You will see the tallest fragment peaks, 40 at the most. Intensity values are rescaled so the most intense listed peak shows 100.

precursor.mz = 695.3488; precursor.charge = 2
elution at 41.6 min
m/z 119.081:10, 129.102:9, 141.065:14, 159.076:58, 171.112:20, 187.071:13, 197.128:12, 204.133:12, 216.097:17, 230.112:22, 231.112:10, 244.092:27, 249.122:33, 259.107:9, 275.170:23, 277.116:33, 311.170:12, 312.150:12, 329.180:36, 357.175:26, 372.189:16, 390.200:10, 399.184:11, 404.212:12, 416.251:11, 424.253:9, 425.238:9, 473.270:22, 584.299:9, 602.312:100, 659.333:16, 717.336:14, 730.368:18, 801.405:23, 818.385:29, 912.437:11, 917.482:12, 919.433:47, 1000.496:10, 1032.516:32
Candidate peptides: {"EFLAQAAGEGPATK": 0.99}
Modifications: none
Molecular formula: C61H96N16O21
Source protein: UDP-N-acetylglucosamine--N-acetylmuramyl-(pentapeptide) pyrophosphoryl-undecaprenol N-acetylglucosamine transferase (murG, A0A0K2G7X5)
Taxon: Nitrospira moscoviensis
Residues the ladder does not order: E1-F2, A4-Q5, P11-K14
Explained peaks: y_1-H2O+ (129.10), internal GE-CO (159.08), internal GE (187.07), internal GEG (244.09), a_2+ (249.12), b_2-H2O+ (259.11), b_2+ (277.12), y_8-NH3++ (357.18), b_3-H2O+ (372.19), b_3+ (390.20), y_4+ (416.25), y_5+ (473.27), y_6-H2O+ (584.30), y_6+ (602.31), y_7+ (659.33), y_8+ (730.37), y_9+ (801.41), y_10-NH3+ (912.44), y_11+ (1000.50)

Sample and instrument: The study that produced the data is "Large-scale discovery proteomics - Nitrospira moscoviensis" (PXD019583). Sample from Nitrospira moscoviensis. Conditions of this sample: run type: fraction series; strain: M-1; genome: NZ_CP011801.1; material: cells; medium: NOB mineral salts medium with nitrite; setting: membrane bioreactor, steady state; extract: soluble protein fraction, high pH reversed-phase fractionated; fraction: high pH fraction 2. Proteins were cut into peptides with trypsin. MS used: Q Exactive.